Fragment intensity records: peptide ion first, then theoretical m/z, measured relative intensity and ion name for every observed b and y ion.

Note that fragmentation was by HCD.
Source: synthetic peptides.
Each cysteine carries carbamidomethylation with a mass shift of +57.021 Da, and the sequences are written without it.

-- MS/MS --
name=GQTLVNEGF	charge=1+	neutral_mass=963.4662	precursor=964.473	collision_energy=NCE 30
Product m/z	Abund	assignment
166.086	14	y1
186.087	47	b2
287.135	100	b3
352.150	24	y3
400.219	55	b4
466.193	31	y4
499.287	36	b5
565.262	14	y5
742.373	23	b7

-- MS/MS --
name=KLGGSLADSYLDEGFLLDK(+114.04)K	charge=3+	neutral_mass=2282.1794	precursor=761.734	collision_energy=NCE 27
Product m/z	Abund	assignment
147.113	13	y1
242.186	7	b2
365.727	4	y5^2+
389.251	63	y2
415.224	9	b9^2+
439.261	7	y6^2+
443.261	4	b5
467.771	8	y7^2+
496.756	7	b10^2+
504.278	69	y3
532.293	8	y8^2+
553.298	8	b11^2+
556.345	11	b6
589.806	13	y9^2+
610.812	31	b12^2+
617.362	100	y4
627.382	15	b7
646.348	18	y10^2+
675.333	18	b13^2+
703.844	38	b14^2+
730.446	100	y5
742.409	23	b8
771.396	5	y12^2+
777.378	22	b15^2+
829.441	49	b9
833.920	8	b16^2+
877.514	39	y6
934.536	87	y7
947.975	4	b18^2+
964.486	7	y16^2+
992.505	100	b10
1021.507	12	y18^2+
1063.578	34	y8
1078.050	8	y19^2+
1105.589	37	b11
1178.605	70	y9
1220.616	28	b12
1291.689	16	y10
1349.658	10	b13
1406.680	30	b14
1553.748	12	b15
1666.832	3	b16

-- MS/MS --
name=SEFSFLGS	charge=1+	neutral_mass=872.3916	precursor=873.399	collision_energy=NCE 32
Product m/z	Abund	assignment
217.082	100	b2
276.155	16	y3
364.150	97	b3
451.182	43	b4
598.251	19	b5

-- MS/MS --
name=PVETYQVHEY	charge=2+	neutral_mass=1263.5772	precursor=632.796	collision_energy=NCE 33
Product m/z	Abund	assignment
182.081	5	y1
197.128	93	b2
311.124	5	y2
326.171	36	b3
427.219	13	b4
448.183	100	y3
477.738	11	b8^2+
542.259	9	b9^2+
547.251	31	y4
590.282	6	b5
675.310	11	y5
718.341	15	b6
817.409	11	b7
838.373	23	y6
939.421	33	y7
1068.463	83	y8
1167.532	33	y9

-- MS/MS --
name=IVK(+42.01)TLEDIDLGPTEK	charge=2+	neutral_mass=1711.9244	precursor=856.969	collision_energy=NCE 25
Product m/z	Abund	assignment
147.113	4	y1
213.160	13	b2
276.155	4	y2
383.265	67	b3
474.256	20	y4
484.313	21	b4
531.277	47	y5
597.397	10	b5
644.361	23	y6
726.440	8	b6
750.893	100	y13^2+
759.388	31	y7
800.427	14	y14^2+
841.467	11	b7
872.472	16	y8
954.551	8	b8
987.499	39	y9
1069.578	10	b9
1116.542	70	y10
1182.662	5	b10
1229.626	54	y11
1239.683	7	b11
1330.674	100	y12
1500.779	28	y13

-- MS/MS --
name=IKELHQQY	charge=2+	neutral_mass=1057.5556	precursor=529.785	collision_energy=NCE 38
Product m/z	Abund	assignment
182.081	100	y1
242.186	17	b2
310.140	14	y2
311.190	49	b5^2+
371.229	22	b3
375.219	64	b6^2+
439.248	12	b7^2+
484.313	18	b4
575.257	83	y4
688.341	26	y5
817.384	41	y6
877.489	5	b7